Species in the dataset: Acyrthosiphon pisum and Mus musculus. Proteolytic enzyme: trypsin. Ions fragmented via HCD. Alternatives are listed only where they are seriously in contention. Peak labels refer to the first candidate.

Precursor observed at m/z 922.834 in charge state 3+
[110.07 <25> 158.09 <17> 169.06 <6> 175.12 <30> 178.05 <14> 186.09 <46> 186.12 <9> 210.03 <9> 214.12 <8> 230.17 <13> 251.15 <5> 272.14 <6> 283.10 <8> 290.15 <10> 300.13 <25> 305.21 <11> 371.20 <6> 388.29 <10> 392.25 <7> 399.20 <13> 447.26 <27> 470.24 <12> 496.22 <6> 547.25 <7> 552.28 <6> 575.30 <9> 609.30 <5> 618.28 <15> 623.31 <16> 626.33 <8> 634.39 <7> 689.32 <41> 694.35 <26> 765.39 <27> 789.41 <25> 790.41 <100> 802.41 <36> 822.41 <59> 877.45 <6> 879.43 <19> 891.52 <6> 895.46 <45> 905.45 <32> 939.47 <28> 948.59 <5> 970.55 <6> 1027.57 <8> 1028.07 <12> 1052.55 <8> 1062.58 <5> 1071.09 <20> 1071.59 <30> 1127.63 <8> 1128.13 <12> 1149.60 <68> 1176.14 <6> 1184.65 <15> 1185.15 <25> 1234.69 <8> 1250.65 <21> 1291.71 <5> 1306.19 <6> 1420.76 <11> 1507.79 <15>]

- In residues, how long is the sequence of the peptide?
  Number of residues: 23.

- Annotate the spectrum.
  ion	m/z
y1	175.12
y2	290.15
y4	547.25
y5	618.28
y6	689.32
y7	802.41
y8	939.47
y8^2	470.24
y9	1052.55
y10	1149.60
y10^2	575.30
y11	1250.65
y13	1420.76
y14	1507.79
y15^2	970.55
y16^2	1027.57
y17^2	1071.09
y18^2	1127.63
y19^2	1184.65
b2	186.09
b3	300.13
b4	399.20
b6	626.33
y17-NH3^2	1062.58
y19-NH3^2	1176.14
b2-NH3	169.06
b3-NH3	283.10
b5-NH3	496.22
b6-NH3	609.30
a2	158.09
a3	272.14
a4	371.20
internal NV-CO	186.12
internal NV	214.12
internal LH	251.15
internal SNK[+304.2071]	634.39
imm(H)	110.07
tag ion	305.21
y16^2 13C	1028.07
y17^2 13C	1071.59
y18^2 13C	1128.13
y19^2 13C	1185.15

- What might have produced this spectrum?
  NANVNLSNK[+304.2071]SGLTPLHLAAQEDR
Match confidence: 0.99

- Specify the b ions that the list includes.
  b2, b3, b4 and b6.

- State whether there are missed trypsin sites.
  1 missed, following K9.

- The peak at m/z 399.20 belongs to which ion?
  m/z 399.20, ion b4, the first 4 residues (NANV), charge 1+.